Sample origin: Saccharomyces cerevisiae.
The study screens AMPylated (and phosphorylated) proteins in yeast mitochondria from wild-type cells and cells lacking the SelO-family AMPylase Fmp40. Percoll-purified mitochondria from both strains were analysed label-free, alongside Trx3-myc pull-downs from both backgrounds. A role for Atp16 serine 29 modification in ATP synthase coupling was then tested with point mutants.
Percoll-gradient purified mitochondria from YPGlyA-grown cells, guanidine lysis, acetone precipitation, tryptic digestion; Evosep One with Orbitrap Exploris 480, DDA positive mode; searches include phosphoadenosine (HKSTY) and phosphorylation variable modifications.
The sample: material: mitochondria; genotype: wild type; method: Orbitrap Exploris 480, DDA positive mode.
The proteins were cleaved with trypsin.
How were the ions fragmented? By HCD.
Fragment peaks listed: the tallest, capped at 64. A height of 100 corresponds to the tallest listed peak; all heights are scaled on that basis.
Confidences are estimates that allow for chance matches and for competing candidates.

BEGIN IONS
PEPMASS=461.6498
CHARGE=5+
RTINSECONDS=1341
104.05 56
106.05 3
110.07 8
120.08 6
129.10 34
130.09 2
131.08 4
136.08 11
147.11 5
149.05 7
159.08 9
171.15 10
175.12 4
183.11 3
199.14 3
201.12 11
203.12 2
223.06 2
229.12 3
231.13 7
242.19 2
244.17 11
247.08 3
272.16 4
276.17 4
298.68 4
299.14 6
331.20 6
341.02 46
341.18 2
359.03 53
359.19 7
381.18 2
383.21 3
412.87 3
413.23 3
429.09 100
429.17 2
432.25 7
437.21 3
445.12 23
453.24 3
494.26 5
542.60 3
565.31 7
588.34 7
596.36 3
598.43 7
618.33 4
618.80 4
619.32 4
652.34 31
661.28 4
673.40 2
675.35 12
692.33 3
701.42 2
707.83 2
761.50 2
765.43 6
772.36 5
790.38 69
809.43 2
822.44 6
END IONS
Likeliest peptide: IKHPSYTLKPGDM(+15.99)FSVKPDK (confidence 90%)
Modified residues: oxidation on M13 | Theoretical neutral mass: 2303.1984 Da | Precursor mass error: +6.2 ppm | Share of listed intensity explained: 22% | Source protein: Small ribosomal subunit protein uS4m (NAM9, P27929) | Residues: 137-156 | Protein's organism: Saccharomyces cerevisiae
Annotation: 147.11 [y1], 359.19 [y3], 673.40 [y6], 618.80 [y11(2+)], 412.87 [y11(3+)], 242.19 [b2], 129.10 [y1-H2O], 130.09 [y1-NH3], 341.18 [y3-H2O], 809.43 [b7-H2O], 104.05 [immonium M], 110.07 [immonium H], 120.08 [immonium F], 136.08 [immonium Y]